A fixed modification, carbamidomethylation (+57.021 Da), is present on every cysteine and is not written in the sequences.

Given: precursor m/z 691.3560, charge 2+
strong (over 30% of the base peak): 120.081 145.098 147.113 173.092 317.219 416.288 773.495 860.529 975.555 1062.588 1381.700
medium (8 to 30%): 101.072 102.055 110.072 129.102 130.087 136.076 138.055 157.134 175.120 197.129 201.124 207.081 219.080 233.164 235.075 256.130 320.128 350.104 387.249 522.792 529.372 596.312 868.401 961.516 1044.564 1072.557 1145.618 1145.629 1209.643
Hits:
1. TAM[Oxidation]SDSPFIVGLK (prob. 99%)
Elemental formula: C61H100N14O20S | Precursor mass error: +1.1 ppm | Backbone bonds with an ion: 9 of 12 | Protein match: non-specific serine/threonine protein kinase (SMACR_02921, A0A8S8ZXD3) | Organism: Sordaria macrospora | Stretches of unproven order: T1-A2, P7-F8, G11-L12
Fragment matches: 120.081 = imm(F) | 129.102 = y1-H2O | 130.087 = y1-NH3 | 145.098 = a2 | 147.113 = y1 | 173.092 = b2 | 207.081 = int. M[Oxidation]S-CO | 219.080 = int. AM[Oxidation] | 235.075 = int. M[Oxidation]S | 256.130 = b3-CH4SO | 317.219 = y3 | 320.128 = b3 | 350.104 = int. M[Oxidation]SD | 387.249 = y7++ | 416.288 = y4 | 522.792 = y10-H2O++ | 529.372 = y5 | 596.312 = y11-H2O++ | 773.495 = y7 | 860.529 = y8 | 975.555 = y9 | 1062.588 = y10 | 1145.629 = y11-CH4SO | 1381.700 = p

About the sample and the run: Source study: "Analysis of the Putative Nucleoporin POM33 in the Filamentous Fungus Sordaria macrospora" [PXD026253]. The sample analysed here came from Sordaria macrospora. The sample: material: mycelium; medium: biomalt maize medium (BMM), liquid; time: 3 days growth; extract: anti-TagRFP-T pulldown, in-gel tryptic digest. Protein cleavage by trypsin. Instrument: Q Exactive HF. The software merged each recognised isotope cluster into one peak at charge 1.